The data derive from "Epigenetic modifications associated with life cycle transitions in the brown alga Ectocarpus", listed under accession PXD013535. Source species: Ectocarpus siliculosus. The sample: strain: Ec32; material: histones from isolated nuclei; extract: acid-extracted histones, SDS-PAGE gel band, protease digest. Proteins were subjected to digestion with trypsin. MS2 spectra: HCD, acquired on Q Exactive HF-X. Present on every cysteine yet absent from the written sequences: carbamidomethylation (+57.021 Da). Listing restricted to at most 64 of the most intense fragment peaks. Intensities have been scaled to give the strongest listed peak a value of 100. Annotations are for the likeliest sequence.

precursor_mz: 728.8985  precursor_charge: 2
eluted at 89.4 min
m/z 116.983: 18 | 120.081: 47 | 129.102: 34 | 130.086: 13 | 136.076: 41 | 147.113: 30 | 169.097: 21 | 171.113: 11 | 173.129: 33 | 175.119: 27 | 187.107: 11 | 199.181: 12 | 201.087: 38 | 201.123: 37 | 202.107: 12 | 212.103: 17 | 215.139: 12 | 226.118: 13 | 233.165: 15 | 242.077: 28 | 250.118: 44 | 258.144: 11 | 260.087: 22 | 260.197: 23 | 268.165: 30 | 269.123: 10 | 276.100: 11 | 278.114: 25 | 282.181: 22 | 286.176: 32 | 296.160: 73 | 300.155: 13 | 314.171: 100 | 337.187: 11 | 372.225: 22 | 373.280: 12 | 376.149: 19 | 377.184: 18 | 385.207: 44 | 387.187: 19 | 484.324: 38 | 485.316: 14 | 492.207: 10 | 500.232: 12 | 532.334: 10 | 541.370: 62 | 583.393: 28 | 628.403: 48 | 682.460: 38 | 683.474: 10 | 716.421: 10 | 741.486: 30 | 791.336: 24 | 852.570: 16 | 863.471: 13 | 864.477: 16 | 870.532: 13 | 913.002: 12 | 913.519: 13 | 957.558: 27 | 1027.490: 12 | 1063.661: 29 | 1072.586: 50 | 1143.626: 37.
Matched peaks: [(129.102, "y1-18"), (130.086, "y1-17"), (147.113, "y1"), (169.097, "int. PA"), (173.129, "int. SL-28"), (201.087, "b2"), (201.123, "int. SL"), (260.197, "y2"), (282.181, "int. PAL"), (286.176, "a3"), (296.160, "b3-18"), (300.155, "int. LAD"), (314.171, "b3"), (373.280, "y3"), (385.207, "b4"), (387.187, "int. SLAD"), (500.232, "b5"), (541.370, "y5"), (628.403, "y6"), (741.486, "y7"), (870.532, "y8"), (957.558, "y9"), (1072.586, "y10"), (1143.626, "y11")]
Top candidate: [+42.0106]-ASLADSELSPALLK
Confidence: confident, 99%
Elemental formula: C64H109N15O23
Calculated mass: 1455.7821 Da
Intensity explained: 51%
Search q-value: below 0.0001
Protein: BRO1 domain-containing protein (Esi_0262_0036, D7FU11)
Position in protein: 2-15
Taxon: Ectocarpus siliculosus